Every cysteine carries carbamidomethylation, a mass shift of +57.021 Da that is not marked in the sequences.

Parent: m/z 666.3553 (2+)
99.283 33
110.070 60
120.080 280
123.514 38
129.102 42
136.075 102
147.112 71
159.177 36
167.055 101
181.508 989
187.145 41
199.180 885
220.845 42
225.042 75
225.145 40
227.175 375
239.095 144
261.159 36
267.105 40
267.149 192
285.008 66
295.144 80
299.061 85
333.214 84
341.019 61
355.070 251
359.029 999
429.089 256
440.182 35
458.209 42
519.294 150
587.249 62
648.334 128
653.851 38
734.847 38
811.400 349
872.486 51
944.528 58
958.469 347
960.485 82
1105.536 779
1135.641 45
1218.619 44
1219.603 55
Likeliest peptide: LIFFYEWSVK
Assignment confidence: 99%
PTMs: none
Formula: C69H94N12O15
Monoisotopic mass: 1330.6962 Da
Precursor error: -0.1 ppm
Share of listed intensity explained: 52%
Species: Homo sapiens
Neutral mass: 1330.696 Da
Order not shown by the fragments: S8-V9
Marked peaks:
mz,ion
147.112,y1
333.214,y3
519.294,y4
648.334,y5
811.400,y6
958.469,y7
1105.536,y8
1218.619,y9
227.175,b2
129.102,y1-H2O
199.180,a2
261.159,int. IF
267.149,int. FF-CO
295.144,int. FF
440.182,int. FYE
458.209,int. FFY
587.249,int. FFYE
120.080,Imm-F
136.075,Imm-Y

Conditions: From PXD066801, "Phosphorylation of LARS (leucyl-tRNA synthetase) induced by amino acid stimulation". Biological source: Homo sapiens. The sample: strain: HEK293T; material: cells; genotype: overexpression of FLAG-tagged LARS; extract: anti-FLAG affinity purification, in-gel digest of LARS band. Peptides were generated by digestion with trypsin. The peptides were measured on Orbitrap Eclipse.